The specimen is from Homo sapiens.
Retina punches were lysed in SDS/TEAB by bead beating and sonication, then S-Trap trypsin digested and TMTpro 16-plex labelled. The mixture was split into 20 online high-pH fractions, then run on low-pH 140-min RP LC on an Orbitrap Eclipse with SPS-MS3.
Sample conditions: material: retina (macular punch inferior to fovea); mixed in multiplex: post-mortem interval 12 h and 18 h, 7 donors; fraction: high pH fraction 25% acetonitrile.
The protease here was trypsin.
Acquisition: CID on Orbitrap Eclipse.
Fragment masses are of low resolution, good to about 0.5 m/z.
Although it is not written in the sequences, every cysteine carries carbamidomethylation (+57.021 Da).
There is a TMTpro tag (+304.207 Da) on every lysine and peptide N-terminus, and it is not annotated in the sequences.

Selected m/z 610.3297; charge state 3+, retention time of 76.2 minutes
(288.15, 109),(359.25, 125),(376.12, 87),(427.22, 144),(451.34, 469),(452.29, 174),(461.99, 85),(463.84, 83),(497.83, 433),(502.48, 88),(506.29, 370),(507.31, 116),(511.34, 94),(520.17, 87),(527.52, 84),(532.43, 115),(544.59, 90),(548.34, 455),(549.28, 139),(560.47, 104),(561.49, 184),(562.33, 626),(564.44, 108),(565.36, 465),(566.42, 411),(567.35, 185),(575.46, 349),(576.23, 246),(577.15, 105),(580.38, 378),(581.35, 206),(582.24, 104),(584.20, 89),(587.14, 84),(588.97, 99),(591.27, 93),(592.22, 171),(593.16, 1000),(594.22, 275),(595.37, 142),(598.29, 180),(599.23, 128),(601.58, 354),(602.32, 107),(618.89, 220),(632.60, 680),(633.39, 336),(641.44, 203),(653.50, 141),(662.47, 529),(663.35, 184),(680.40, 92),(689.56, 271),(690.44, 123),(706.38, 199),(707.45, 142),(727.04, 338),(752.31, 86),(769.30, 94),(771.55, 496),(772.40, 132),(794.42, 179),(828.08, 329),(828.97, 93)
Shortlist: {"GSVPYDAELSFALR": "99%"}
Mods: only the fixed ones; Precursor mass error: -1.0 ppm; Explained intensity: 40%; Cleavages seen: 9 of 13; Residues the ladder does not order: G1-V3, P4-Y5, D6-A7
Peak identities: y2 288.15, y3 359.25, b7^2 497.83, y4 506.29, y4+i 507.31, y9^2 511.34, b3 548.34, b3+i 549.28, b8^2 562.33, y5 or y10^2 593.16, b9^2 618.89, y11^2 641.44, b10^2 662.47, y6 706.38, b11-H2O^2 727.04, b12^2 771.55, b13^2 828.08